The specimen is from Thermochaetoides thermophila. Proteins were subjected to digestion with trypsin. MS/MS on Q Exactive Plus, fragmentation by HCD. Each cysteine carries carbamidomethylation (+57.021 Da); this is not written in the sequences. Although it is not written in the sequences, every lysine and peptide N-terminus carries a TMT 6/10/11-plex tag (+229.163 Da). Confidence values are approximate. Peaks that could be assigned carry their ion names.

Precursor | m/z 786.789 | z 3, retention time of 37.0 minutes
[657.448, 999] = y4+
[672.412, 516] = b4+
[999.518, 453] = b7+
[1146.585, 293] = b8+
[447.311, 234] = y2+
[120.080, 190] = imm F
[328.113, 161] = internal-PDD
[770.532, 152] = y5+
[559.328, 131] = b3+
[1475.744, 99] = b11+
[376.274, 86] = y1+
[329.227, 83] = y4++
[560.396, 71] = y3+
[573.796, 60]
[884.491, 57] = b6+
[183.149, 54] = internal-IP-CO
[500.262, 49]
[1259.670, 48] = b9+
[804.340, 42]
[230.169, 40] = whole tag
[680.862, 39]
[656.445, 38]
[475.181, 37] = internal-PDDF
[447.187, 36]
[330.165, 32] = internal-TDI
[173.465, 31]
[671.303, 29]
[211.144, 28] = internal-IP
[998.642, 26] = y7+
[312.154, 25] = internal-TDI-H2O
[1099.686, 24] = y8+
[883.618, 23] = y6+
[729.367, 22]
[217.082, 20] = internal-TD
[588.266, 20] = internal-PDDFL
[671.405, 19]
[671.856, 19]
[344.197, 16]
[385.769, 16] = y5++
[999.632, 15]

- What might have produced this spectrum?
  * LTDIPDDFLTDILPIAK: 99%

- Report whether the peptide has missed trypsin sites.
  Count: 0.

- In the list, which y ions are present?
  y1, y2, y3, y4, y5, y6, y7 and y8.

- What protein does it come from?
  Adenosine 5'-monophosphoramidase HNT1 (CTHT_0017560, G0S2K6, Chaetomium thermophilum), residues 53 to 69.

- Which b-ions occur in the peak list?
  b3, b4, b6, b7, b8, b9 and b11.